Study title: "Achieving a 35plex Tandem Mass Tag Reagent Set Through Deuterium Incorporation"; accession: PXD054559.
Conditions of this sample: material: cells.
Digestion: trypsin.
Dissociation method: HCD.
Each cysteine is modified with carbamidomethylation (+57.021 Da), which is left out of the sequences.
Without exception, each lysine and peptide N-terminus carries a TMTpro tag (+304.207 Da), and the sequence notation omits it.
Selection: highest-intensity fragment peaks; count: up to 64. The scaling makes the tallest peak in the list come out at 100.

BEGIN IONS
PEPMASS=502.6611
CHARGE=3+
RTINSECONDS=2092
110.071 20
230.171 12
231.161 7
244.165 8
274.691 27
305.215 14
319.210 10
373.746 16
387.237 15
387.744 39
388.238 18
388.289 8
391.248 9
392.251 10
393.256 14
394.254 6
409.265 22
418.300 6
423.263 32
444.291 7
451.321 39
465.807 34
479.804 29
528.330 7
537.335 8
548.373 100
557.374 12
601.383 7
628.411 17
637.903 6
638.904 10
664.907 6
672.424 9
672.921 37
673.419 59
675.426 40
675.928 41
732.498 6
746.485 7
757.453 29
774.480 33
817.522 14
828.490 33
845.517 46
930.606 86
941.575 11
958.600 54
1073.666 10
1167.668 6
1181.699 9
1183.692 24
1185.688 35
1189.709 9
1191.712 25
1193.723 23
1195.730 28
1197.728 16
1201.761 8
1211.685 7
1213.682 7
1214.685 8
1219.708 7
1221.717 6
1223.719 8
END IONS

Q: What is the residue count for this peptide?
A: 8 residues.

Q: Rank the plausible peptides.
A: RLAEALPK
How sure: 99%

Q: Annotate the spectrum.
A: 231.161 (b1²⁺) | 274.691 (y2²⁺) | 305.215 (intact tag) | 387.744 (b4²⁺) | 423.263 (b5²⁺) | 451.321 (y1) | 479.804 (b6²⁺) | 528.330 (b7²⁺) | 548.373 (y2) | 557.374 (b2-NH3) | 628.411 (b3-NH3) | 732.498 (y4) | 746.485 (a4) | 757.453 (b4-NH3) | 774.480 (b4) | 817.522 (a5) | 828.490 (b5-NH3) | 845.517 (b5) | 930.606 (a6) | 941.575 (b6-NH3) | 958.600 (b6)

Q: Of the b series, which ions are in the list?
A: b1, b4, b5, b6 and b7.